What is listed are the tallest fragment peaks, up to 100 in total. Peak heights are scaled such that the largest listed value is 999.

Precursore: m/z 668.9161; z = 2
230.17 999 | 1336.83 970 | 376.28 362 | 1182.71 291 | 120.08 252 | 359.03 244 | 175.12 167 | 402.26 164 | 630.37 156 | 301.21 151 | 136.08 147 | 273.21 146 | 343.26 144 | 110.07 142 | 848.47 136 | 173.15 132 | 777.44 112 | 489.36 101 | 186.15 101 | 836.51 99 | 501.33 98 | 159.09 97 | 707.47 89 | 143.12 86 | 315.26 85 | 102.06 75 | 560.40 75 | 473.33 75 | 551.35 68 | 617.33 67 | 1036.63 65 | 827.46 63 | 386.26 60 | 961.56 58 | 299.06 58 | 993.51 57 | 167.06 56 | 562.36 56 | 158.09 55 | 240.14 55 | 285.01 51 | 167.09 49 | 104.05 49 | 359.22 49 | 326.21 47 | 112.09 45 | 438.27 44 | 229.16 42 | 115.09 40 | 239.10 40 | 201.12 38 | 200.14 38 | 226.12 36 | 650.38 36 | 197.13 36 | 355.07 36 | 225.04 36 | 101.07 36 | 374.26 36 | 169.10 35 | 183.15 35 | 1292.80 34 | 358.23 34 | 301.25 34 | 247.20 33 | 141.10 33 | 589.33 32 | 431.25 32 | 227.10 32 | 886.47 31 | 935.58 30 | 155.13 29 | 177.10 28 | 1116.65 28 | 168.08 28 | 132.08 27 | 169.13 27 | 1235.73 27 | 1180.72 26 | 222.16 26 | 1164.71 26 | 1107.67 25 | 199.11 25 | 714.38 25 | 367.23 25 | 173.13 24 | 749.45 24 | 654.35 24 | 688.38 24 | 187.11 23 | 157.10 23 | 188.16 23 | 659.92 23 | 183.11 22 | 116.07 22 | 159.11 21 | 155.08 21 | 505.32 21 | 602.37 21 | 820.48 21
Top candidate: [+229.1629]-ATVEFALK[+229.1629] 0.99
Modified residues: a TMT 6/10/11-plex tag on the N-terminus and a TMT 6/10/11-plex tag on K8; Theoretical neutral mass: 1335.8168 Da; Precursor error: +0.6 ppm; Bond coverage: 7 of 7; Precursor neutral mass: 1335.818 Da; Order not shown by the fragments: none
Identified fragments: y1 at 376.28 | y2 at 489.36 | y3 at 560.40 | y4 at 707.47 | y5 at 836.51 | y6 at 935.58 | y7 at 1036.63 | b1 at 301.21 | b2 at 402.26 | b3 at 501.33 | b4 at 630.37 | b5 at 777.44 | b6 at 848.47 | b7 at 961.56 | a1 at 273.21 | a2 at 374.26 | a3 at 473.33 | a4 at 602.37 | a5 at 749.45 | a6 at 820.48 | precursor-H2O 2+ at 659.92 | precursor at 1336.83 | imm(E) at 102.06 | imm(F) at 120.08 | intact tag at 230.17

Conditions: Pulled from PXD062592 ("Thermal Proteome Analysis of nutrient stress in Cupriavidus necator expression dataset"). The sample analysed here came from Cupriavidus necator H16. The sample: strain: H16; material: cells. The digesting enzyme was trypsin. MS used: Q Exactive. Charge deconvolution was applied to those fragments whose charge was readable.